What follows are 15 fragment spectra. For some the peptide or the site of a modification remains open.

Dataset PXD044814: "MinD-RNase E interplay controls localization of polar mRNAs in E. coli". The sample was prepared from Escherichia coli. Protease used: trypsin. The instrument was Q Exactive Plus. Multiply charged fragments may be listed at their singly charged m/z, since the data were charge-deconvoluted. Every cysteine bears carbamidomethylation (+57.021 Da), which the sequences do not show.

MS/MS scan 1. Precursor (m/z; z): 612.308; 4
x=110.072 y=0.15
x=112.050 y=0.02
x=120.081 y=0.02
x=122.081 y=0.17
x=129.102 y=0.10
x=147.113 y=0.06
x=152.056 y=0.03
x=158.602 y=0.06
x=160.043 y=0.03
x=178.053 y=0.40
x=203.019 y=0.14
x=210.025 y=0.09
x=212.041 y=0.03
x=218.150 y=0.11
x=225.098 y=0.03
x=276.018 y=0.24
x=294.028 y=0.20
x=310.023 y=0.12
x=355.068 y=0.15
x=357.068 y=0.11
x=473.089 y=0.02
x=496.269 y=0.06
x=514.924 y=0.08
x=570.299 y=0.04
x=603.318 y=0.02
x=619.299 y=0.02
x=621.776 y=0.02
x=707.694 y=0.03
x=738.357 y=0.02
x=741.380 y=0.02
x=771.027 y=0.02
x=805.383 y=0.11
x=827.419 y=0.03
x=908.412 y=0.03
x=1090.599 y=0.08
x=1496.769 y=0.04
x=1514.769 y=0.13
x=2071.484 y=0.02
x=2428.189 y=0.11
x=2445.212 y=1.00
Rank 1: HSTPEQIDKIAQGHVWTGQDAK
How sure: 0.90
Modified residues: none | Elemental formula: C106H164N32O35 | Intensity explained: 19% | Protein: Protease 4 (sppA, P08395) | Protein positions: 497-518 | Measured neutral mass: 2445.203 Da
What each peak is: {"immonium H": 110.072, "y7": 805.383, "y2": 218.150, "y1-H2O": 129.102, "b14^3": 514.924, "y1": 147.113, "b8": 908.412, "y15^2": 827.419, "y19^3": 707.694, "b2": 225.098, "y6": 619.299, "y20^3": 741.380}

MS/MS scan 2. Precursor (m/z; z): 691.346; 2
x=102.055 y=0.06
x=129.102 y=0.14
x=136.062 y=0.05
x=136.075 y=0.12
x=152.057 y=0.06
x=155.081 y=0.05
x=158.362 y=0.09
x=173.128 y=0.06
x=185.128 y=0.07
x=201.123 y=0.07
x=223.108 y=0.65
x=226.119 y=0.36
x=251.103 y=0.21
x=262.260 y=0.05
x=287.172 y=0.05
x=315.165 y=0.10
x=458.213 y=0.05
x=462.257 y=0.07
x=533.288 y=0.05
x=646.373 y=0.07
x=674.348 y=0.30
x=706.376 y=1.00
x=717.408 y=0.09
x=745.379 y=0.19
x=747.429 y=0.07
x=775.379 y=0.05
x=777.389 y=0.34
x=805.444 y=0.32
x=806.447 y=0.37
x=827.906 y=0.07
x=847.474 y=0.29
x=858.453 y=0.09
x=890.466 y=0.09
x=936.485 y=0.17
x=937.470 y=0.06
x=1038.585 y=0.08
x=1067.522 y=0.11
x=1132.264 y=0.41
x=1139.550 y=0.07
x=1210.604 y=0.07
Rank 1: ATAAMMVPFDSIK
How sure: 0.90
Modified residues: none | Elemental formula: C61H100N14O18S2 | Intensity explained: 36% | Protein: Protein YdgH (ydgH, P76177) | Protein positions: 254-266 | Measured neutral mass: 1380.677 Da
What each peak is: {"y6": 706.376, "b3-H2O": 226.119, "y7": 805.444, "y8": 936.485, "y1-H2O": 129.102, "y9": 1067.522, "b4": 315.165, "y4": 462.257, "b2-H2O": 155.081, "a4": 287.172}

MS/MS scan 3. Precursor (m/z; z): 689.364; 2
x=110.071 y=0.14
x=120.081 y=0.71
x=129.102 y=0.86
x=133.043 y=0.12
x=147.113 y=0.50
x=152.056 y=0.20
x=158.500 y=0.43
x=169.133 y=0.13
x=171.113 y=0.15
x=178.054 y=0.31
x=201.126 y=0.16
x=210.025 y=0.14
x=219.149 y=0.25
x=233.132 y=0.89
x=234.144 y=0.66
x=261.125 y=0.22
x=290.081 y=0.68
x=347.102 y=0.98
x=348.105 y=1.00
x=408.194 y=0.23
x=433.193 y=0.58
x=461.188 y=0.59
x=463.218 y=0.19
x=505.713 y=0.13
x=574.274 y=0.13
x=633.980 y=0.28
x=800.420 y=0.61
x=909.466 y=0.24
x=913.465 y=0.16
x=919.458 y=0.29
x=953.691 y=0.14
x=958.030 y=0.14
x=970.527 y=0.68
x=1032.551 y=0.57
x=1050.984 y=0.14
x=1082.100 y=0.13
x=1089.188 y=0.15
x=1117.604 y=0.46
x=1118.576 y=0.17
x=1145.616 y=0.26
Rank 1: M[+15.9949]LFGLSVQGNAPK
How sure: 0.90
Modified residues: oxidation on M1 | Elemental formula: C61H100N16O18S | Intensity explained: 35% | Protein: Phenylalanine-specific permease (pheP, P24207) | Protein positions: 318-330 | Measured neutral mass: 1376.713 Da
What each peak is: {"a2": 233.132, "y1-H2O": 129.102, "immonium F": 120.081, "y10": 970.527, "y8": 800.420, "y1": 147.113, "y11": 1117.604, "b3": 408.194, "b2": 261.125}

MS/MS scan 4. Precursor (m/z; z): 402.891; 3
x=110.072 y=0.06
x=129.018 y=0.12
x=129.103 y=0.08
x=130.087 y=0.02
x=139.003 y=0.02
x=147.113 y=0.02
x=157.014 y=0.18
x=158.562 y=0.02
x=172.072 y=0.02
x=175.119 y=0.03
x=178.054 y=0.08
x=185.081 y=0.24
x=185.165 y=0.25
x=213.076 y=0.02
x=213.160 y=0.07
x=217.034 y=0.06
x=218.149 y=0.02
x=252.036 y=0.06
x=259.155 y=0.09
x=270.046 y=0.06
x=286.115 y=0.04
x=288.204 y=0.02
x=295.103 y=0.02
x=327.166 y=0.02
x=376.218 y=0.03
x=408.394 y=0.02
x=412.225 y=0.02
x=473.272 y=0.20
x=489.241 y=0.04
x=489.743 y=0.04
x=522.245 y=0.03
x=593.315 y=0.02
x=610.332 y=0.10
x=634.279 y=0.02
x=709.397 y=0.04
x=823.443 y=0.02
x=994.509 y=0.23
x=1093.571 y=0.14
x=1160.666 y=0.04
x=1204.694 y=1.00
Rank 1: IVGNNVHPGTAK
How sure: 0.99
Modified residues: none | Elemental formula: C52H87N17O16 | Intensity explained: 40% | Protein: Peptidase T (pepT, P65804) | Protein positions: 217-228 | Measured neutral mass: 1205.651 Da
What each peak is: {"a2": 185.165, "y10": 994.509, "y5": 473.272, "y11": 1093.571, "y6": 610.332, "y1-H2O": 129.103, "b2": 213.160, "immonium H": 110.072, "internal GNN": 286.115, "y10-NH3^2 M+1": 489.743, "y10-NH3^2": 489.241, "y7": 709.397, "y4": 376.218, "y1": 147.113, "y8": 823.443, "internal PGTA": 327.166, "y2": 218.149, "y1-NH3": 130.087, "y8^2": 412.225}

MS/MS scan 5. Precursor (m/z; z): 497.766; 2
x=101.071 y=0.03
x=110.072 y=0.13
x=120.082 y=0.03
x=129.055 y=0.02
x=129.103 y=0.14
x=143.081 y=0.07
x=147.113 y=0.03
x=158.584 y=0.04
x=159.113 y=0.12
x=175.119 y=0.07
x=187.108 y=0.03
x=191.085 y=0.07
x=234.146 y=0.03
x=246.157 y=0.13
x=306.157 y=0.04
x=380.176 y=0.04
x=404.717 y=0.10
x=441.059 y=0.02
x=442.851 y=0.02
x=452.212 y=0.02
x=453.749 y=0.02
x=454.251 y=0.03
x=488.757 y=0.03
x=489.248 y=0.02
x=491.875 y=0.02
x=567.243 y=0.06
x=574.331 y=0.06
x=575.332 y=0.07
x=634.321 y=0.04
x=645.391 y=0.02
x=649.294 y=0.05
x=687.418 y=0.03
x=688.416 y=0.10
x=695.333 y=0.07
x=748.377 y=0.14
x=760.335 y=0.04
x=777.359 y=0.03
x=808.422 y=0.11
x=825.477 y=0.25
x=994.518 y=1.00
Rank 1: SVIKDSMSK
How sure: 0.99
Modified residues: none | Elemental formula: C41H75N11O15S | Intensity explained: 54% | Protein: Protein YciE (yciE, P21363) | Protein positions: 68-76 | Measured neutral mass: 993.517 Da
What each peak is: {"prec": 994.518, "y1-H2O": 129.103, "a2": 159.113, "y7": 808.422, "y7^2": 404.717, "y6": 695.333, "y5": 567.243, "y2": 234.146, "b2": 187.108, "prec-H2O^2": 488.757, "y1": 147.113, "y8^2": 454.251, "y4": 452.212, "prec-NH3^2": 489.248}

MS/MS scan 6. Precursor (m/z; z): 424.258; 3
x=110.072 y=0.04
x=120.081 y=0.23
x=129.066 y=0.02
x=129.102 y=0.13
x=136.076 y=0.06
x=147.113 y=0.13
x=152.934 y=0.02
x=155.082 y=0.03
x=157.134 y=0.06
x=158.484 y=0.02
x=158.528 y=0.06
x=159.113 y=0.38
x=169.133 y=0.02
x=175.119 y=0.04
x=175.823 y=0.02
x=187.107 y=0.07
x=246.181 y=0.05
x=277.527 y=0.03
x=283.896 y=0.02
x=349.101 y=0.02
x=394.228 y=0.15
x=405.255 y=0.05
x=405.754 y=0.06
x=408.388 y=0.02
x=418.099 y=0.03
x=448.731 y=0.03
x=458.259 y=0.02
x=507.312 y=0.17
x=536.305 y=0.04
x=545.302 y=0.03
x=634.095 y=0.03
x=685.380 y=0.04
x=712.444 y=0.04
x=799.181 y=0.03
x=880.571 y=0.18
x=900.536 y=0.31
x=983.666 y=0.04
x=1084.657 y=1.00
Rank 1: SVALILAGGRGTR
How sure: 0.90
Modified residues: none | Elemental formula: C54H99N19O16 | Intensity explained: 57% | Protein: Glucose-1-phosphate adenylyltransferase (glgC, P0A6V3) | Protein positions: 20-32 | Measured neutral mass: 1269.752 Da
What each peak is: {"y11": 1084.657, "a2": 159.113, "y9": 900.536, "y10^2": 507.312, "y8^2": 394.228, "b2": 187.107, "y1": 175.119, "internal AG": 129.066}

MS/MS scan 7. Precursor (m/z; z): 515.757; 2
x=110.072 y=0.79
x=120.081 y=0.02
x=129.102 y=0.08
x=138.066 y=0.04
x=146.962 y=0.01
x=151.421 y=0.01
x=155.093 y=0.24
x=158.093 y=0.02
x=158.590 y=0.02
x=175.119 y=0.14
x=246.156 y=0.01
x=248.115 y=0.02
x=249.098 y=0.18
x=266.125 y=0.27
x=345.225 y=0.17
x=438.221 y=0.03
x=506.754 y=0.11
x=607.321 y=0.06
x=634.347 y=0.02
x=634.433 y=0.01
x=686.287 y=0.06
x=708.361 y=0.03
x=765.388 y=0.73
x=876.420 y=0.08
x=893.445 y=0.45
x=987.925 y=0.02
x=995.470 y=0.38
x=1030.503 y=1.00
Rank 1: HQGTFDVAR
How sure: 0.99
Modified residues: none | Elemental formula: C44H67N15O14 | Intensity explained: 84% | Protein: Periplasmic oligopeptide-binding protein OppA (oppA, P23843) | Protein positions: 431-439 | Measured neutral mass: 1029.499 Da
What each peak is: {"prec": 1030.503, "immonium H": 110.072, "y7": 765.388, "y8": 893.445, "b2": 266.125, "b2-NH3": 249.098, "y3": 345.225, "y1": 175.119, "prec-H2O^2": 506.754, "y8-NH3": 876.420, "y5": 607.321, "b6": 686.287, "y8-H2O^2": 438.221, "y6": 708.361, "immonium F": 120.081, "b2-H2O": 248.115, "y1-NH3": 158.093, "y2": 246.156}

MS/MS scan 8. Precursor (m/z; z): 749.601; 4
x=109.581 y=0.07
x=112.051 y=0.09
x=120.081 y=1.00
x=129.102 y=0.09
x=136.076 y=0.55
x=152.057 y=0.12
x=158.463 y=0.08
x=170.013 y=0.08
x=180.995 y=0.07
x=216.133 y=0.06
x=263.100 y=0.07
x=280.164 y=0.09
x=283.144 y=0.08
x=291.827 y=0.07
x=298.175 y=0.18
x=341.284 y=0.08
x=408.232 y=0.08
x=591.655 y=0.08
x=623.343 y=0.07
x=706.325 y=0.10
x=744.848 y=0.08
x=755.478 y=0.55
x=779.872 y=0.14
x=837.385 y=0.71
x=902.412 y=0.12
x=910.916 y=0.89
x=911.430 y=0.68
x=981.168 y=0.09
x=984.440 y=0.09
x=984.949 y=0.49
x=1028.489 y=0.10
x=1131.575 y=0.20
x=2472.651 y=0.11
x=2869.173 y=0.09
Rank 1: SKMVAFSNYFFDTTQGHSQINGCTVR
How sure: 0.60
Measured neutral mass: 2994.375 Da
What each peak is: {"immonium F": 120.081, "y16^2": 910.916, "y15^2": 837.385, "immonium Y": 136.076, "y14^2": 779.872, "y16-NH3^2": 902.412, "y6": 706.325, "b9": 1028.489, "y17^2": 984.440, "internal FD": 263.100, "b2": 216.133}

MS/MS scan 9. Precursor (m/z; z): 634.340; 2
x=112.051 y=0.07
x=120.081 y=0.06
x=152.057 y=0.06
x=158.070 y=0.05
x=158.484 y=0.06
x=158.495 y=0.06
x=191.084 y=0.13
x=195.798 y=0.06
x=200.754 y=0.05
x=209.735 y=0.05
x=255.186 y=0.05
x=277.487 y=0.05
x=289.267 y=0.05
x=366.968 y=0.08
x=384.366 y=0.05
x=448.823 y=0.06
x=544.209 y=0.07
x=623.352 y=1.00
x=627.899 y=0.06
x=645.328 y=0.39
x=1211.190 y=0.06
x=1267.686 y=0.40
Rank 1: M[+15.9949]LIRDDITFK
How sure: 0.55
Measured neutral mass: 1266.665 Da
What each peak is: {"y5": 623.352, "b5": 645.328, "immonium F": 120.081}

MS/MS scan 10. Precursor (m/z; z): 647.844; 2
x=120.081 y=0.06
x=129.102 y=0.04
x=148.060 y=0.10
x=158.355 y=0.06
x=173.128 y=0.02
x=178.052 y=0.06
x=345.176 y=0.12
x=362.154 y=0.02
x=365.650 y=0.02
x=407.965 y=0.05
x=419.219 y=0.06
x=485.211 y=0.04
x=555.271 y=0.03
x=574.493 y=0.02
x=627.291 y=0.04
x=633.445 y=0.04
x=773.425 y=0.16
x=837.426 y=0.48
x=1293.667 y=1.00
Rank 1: ISSGLPIFAM[+15.9949]SR
How sure: 0.90
Modified residues: oxidation on M10 | Elemental formula: C57H95N15O17S | Intensity explained: 39% | Protein: Pyruvate kinase II (pykA, P21599) | Protein positions: 398-409 | Measured neutral mass: 1293.673 Da
What each peak is: {"y7": 837.426, "y7-CH4SO": 773.425, "b4": 345.176, "y7^2": 419.219, "immonium F": 120.081, "y5": 627.291, "a2": 173.128}

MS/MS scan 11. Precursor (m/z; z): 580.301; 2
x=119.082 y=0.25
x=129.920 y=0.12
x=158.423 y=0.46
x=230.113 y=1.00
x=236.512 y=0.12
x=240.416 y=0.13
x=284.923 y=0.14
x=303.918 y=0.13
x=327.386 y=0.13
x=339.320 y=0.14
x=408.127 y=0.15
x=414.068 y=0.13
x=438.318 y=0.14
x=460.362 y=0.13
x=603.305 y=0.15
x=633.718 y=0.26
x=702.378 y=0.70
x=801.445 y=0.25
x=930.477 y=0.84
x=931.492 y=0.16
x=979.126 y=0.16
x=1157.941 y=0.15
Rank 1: TQEVVAQEQK
How sure: 0.90
Modified residues: none | Elemental formula: C48H82N14O19 | Intensity explained: 50% | Protein: Chain length determinant protein (wzzB, P76372) | Protein positions: 184-193 | Measured neutral mass: 1158.587 Da
What each peak is: {"b2": 230.113, "y8": 930.477, "y6": 702.378, "y7": 801.445, "y5": 603.305}

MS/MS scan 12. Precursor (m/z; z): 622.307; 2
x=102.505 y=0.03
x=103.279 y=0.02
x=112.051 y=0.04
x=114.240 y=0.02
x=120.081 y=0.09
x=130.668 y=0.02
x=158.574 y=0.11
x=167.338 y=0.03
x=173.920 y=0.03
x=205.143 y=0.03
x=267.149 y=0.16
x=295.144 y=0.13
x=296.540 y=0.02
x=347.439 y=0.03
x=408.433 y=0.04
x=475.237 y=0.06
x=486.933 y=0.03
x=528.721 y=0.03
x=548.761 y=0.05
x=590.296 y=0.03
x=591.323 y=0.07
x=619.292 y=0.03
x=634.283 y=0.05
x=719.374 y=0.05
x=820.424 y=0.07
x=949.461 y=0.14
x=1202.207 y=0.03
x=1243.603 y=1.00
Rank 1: FFETQSSKGGR
How sure: 0.90
Modified residues: none | Elemental formula: C54H82N16O18 | Intensity explained: 73% | Protein: Protein YdgH (ydgH, P76177) | Protein positions: 227-237 | Measured neutral mass: 1242.599 Da
What each peak is: {"prec": 1243.603, "a2": 267.149, "y9": 949.461, "b2": 295.144, "immonium F": 120.081, "y8": 820.424, "y6": 591.323, "y9^2": 475.237, "y7": 719.374}

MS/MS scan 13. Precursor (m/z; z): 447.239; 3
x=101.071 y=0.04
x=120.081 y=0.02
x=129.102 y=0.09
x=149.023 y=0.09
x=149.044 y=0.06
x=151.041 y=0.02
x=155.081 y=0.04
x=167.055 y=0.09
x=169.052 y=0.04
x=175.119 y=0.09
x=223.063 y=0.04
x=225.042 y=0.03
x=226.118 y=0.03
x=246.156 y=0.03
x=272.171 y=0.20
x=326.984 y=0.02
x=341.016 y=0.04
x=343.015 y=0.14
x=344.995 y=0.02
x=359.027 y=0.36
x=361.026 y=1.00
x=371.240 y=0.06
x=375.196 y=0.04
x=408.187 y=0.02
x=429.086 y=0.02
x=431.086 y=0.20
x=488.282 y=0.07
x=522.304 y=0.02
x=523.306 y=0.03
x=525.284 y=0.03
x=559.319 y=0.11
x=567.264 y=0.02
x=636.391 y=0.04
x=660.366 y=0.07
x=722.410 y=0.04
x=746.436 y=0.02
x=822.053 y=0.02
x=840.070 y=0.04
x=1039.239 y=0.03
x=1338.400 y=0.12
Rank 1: M[+15.9949]KYQLTALEAR
How sure: 0.90
Modified residues: oxidation on M1 | Elemental formula: C58H98N16O18S | Intensity explained: 14% | Protein: UPF0502 protein YceH (yceH, Q8X8M9) | Protein positions: 1-11 | Measured neutral mass: 1338.695 Da
What each peak is: {"y5": 559.319, "y1": 175.119, "y4": 488.282, "y6": 660.366, "immonium Q": 101.071, "y3": 375.196, "y2": 246.156, "b4": 567.264}

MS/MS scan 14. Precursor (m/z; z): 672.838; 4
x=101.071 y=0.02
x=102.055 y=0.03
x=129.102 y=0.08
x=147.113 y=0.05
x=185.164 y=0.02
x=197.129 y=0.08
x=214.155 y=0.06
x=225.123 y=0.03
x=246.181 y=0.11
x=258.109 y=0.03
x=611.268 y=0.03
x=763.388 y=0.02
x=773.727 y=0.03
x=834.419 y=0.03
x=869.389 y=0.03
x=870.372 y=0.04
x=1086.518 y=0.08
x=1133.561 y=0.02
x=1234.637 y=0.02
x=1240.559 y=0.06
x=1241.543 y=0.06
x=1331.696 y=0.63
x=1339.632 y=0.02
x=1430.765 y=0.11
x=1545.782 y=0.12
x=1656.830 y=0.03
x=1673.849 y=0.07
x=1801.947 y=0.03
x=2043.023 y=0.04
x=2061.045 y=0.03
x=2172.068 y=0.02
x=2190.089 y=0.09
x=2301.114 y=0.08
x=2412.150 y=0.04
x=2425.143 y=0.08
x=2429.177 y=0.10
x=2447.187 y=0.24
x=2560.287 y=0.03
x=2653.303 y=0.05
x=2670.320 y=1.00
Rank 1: QLEQEQMKQDVPSFRPGDTVEVK
How sure: 0.99
Modified residues: none | Elemental formula: C115H186N32O40S | Intensity explained: 65% | Protein: Large ribosomal subunit protein bL19 (rplS, P0A7K8) | Protein positions: 7-29 | Measured neutral mass: 2687.323 Da
What each peak is: {"y12": 1331.696, "y21": 2447.187, "y14": 1545.782, "y13": 1430.765, "y2": 246.181, "y21-H2O": 2429.177, "y19": 2190.089, "internal VP": 197.129, "y20-NH3": 2301.114, "y1-H2O": 129.102, "b21-H2O": 2425.143, "y15": 1673.849, "b10-H2O": 1240.559, "b10-NH3": 1241.543, "a2": 214.155, "y1": 147.113, "b7-NH3": 870.372, "y18-H2O": 2043.023, "y22": 2560.287, "y16": 1801.947, "internal EQ": 258.109, "y15-NH3": 1656.830, "b5-NH3": 611.268, "immonium E": 102.055, "y18": 2061.045, "b2-NH3": 225.123, "b7-H2O": 869.389, "y11": 1234.637, "b11-H2O": 1339.632, "a1": 101.071, "y19-H2O": 2172.068}

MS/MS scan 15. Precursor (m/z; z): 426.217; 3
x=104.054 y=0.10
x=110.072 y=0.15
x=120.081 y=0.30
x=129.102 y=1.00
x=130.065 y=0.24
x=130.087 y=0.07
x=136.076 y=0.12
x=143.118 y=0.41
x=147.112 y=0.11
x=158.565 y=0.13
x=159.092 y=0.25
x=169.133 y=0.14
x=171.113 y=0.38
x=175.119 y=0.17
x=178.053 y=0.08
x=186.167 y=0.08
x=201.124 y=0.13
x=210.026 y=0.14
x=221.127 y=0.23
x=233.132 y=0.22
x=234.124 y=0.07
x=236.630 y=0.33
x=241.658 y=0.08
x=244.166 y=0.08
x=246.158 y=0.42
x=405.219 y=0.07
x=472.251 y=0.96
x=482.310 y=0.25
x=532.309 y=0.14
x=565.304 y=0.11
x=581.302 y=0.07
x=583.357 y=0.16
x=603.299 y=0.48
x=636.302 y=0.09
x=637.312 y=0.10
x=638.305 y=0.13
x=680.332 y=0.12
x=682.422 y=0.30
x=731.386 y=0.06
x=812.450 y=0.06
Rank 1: M[+15.9949]LDAVKMPEAR
How sure: 0.99
Modified residues: oxidation on M1 | Elemental formula: C53H93N15O17S2 | Intensity explained: 29% | Protein: Oligopeptide transport ATP-binding protein OppD (oppD, P76027) | Protein positions: 149-159 | Measured neutral mass: 1275.629 Da
What each peak is: {"y4": 472.251, "y2": 246.158, "y4^2": 236.630, "a2": 233.132, "y1": 175.119, "y10^2": 565.304, "immonium M": 104.054, "y6": 731.386, "y7-H2O": 812.450}